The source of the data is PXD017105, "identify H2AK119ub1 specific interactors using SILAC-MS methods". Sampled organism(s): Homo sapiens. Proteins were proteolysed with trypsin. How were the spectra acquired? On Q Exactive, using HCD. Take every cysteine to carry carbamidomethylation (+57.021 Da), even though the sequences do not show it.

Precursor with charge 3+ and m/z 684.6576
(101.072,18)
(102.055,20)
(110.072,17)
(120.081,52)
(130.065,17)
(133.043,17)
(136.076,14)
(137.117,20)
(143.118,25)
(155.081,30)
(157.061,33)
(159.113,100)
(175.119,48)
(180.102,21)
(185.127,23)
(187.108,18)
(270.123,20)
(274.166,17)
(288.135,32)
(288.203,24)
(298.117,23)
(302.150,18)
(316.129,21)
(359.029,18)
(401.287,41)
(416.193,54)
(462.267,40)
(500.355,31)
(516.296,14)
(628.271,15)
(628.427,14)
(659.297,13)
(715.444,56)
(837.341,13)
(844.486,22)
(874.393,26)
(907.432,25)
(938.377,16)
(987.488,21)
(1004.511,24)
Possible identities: {"SVPGFNPDSM(ox)CESQVIIR": "90%"}
Formula: C86H138N24O30S2; Precursor error: +2.8 ppm; Backbone bonds with an ion: 8 of 17; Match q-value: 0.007; Source protein: DNA-directed RNA polymerase I subunit RPA1 (POLR1A, O95602); Taxon: Homo sapiens; Order not shown by the fragments: S1-V2, P3-M10, S13-Q14
Assignments:
101.072	immonium Q
102.055	immonium E
120.081	immonium F
133.043	immonium C(cam)
155.081	internal PG
159.113	a2
175.119	y1
187.108	b2
288.203	y2
302.150	internal PGF
401.287	y3
416.193	internal PGFN
500.355	y4
628.271	internal PGFNPD
715.444	y6
844.486	y7
987.488	y8-NH3
1004.511	y8